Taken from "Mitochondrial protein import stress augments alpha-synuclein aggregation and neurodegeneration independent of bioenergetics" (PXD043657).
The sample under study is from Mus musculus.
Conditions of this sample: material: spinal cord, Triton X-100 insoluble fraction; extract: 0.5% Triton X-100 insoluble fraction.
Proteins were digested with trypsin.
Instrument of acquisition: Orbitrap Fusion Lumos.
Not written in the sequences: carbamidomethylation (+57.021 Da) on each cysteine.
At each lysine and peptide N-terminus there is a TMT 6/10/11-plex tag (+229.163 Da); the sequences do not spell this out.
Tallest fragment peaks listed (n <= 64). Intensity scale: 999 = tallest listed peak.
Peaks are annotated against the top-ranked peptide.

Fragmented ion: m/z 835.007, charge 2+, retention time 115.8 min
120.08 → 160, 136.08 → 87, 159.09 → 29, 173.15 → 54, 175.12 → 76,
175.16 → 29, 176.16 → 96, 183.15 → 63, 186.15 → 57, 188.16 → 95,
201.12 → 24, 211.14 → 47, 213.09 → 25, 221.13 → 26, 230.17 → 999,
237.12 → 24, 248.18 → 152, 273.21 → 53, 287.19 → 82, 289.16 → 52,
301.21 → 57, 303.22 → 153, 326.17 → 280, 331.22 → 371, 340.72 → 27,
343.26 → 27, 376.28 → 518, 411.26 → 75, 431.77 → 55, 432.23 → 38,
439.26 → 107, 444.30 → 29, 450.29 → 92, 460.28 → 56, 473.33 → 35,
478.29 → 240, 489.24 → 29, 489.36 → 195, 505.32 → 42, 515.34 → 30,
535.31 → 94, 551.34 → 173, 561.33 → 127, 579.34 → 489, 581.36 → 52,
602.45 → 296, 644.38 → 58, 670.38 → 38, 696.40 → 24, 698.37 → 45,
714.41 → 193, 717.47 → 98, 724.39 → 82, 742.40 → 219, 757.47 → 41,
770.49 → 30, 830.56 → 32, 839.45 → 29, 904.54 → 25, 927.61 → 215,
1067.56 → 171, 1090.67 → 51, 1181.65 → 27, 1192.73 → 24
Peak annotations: 376.28 y1 +K; 489.36 y2 +I; 602.45 y3 +L; 717.47 y4 +D; 830.56 y5 +L; 927.61 y6 +P; 1090.67 y7 +Y; 331.22 b1 +T; 478.29 b2 +F; 579.34 b3 +T; 742.40 b4 +Y; 839.45 b5 +P; 1067.56 b7 +LD; 460.28 b2-H2O; 561.33 b3-H2O; 724.39 b4-H2O; 303.22 a1; 450.29 a2; 551.34 a3; 714.41 a4; 183.15 internal PL-CO; 211.14 internal PL; 326.17 internal PLD; 439.26 internal PLDL; 489.24 internal YPLD; 120.08 F immonium; 136.08 Y immonium; 230.17 intact tag
Call: TFTYPLDLIK
Probability: 99%
Alternatives: none
Modifications: only the fixed ones; Explained intensity: 76%; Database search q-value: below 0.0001; Protein: Mitochondrial thiamine pyrophosphate carrier (Slc25a19, Q9DAM5); Measured neutral mass: 1667.999 Da; Stretches of unproven order: none